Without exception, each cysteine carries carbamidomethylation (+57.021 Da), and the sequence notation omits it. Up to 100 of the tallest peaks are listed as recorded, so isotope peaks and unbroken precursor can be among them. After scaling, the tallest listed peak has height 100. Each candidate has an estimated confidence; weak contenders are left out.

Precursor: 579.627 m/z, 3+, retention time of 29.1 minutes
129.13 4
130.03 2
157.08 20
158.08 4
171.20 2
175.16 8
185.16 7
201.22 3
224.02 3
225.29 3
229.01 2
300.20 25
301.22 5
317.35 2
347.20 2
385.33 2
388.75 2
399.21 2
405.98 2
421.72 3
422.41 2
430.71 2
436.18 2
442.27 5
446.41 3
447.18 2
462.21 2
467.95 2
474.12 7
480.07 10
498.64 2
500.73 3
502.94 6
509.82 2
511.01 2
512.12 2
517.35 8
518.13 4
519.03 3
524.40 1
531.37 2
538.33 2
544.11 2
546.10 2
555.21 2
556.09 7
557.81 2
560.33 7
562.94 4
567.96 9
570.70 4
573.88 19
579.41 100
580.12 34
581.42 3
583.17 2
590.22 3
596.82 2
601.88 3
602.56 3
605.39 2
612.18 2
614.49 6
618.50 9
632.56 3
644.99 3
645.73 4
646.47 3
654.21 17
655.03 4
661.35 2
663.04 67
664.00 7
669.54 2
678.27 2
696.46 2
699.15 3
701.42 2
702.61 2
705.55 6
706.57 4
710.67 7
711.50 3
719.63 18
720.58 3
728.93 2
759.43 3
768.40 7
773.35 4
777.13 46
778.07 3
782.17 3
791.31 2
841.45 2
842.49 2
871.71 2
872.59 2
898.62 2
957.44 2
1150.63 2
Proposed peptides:
1. ALDLPNRDHSTAVGDR - very high, 99%
Modified residues: none; Chemical formula: C71H117N25O26; Monoisotopic mass: 1735.8602 Da; Share of listed intensity explained: 46%; Observed mass: 1735.859 Da
Peak annotations: y(1)-H2O or a(2) = 157.08; y(1) = 175.16; b(2) = 185.16; b(3) = 300.20; y(3) = 347.20; y(8) 2+ = 421.72; y(12) 3+ = 442.27; y(13) 3+ = 480.07; y(5) = 517.35; y(15) 3+ = 556.09; b(10) 2+ = 560.33; precursor-H2O 3+ = 573.88; y(11) 2+ = 614.49; y(6) = 618.50; b(12) 2+ = 646.47; y(12)-H2O 2+ or y(12)-NH3 2+ = 654.21; y(12) 2+ = 663.04; y(7) = 705.55; y(13) 2+ = 719.63; y(14) 2+ = 777.13; y(8) = 842.49; y(9) = 957.44

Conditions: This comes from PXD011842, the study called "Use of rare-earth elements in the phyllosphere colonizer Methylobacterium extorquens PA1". The biological source of the sample is Methylorubrum extorquens PA1. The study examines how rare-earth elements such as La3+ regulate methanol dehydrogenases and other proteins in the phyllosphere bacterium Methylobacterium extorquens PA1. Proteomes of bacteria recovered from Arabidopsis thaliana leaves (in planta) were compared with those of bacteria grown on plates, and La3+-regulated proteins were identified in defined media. Sample details: strain: PA1; material: bacterial cells. Cleaved with trypsin. Acquisition: HCD on Orbitrap Fusion. Low-resolution MS/MS; allow 0.5 m/z on fragment masses.